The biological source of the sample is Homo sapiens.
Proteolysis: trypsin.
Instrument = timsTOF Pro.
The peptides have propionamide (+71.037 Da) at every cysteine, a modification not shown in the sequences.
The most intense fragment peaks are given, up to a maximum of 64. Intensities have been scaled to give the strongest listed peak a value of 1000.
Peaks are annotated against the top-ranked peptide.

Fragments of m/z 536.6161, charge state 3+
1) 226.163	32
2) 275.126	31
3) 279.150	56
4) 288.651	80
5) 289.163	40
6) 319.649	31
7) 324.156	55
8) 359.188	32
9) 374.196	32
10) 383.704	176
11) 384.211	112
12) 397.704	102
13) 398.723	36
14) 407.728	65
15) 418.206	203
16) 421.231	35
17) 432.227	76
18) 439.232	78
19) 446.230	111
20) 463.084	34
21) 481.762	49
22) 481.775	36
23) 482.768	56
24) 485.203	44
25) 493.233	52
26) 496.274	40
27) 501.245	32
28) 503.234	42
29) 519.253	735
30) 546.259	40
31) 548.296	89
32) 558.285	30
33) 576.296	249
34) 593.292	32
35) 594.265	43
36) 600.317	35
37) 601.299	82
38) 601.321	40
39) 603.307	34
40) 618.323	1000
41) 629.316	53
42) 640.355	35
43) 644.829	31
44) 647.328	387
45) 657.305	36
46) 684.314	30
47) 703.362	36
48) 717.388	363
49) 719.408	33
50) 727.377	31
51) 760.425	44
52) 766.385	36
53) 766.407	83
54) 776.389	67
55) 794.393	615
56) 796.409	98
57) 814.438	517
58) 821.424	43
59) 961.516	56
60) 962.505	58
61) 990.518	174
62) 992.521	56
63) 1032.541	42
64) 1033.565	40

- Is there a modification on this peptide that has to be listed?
  No, none.

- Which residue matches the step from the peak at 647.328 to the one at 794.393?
  Observed 147.065, residue mass 147.068, matched to phenylalanine (F).

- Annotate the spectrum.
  [(275.126, "internal HH"), (288.651, "b5²⁺"), (289.163, "y2"), (374.196, "internal VHH"), (397.704, "b7²⁺"), (398.723, "y7-H2O²⁺"), (407.728, "y7²⁺"), (418.206, "y3"), (439.232, "b4"), (446.230, "b8²⁺"), (493.233, "internal HHAF"), (501.245, "y4-H2O"), (519.253, "y4"), (548.296, "a5"), (558.285, "b5-H2O"), (576.296, "b5"), (600.317, "y5-H2O"), (601.299, "y5-NH3"), (618.323, "y5"), (629.316, "b6-H2O"), (644.829, "y11-H2O²⁺"), (647.328, "b6"), (703.362, "y12²⁺"), (717.388, "y6"), (766.407, "a7"), (776.389, "b7-H2O"), (794.393, "b7"), (814.438, "y7"), (961.516, "y8"), (990.518, "b9"), (1032.541, "y9")]

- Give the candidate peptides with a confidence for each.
  TTVHHAFPVVTENR (very high)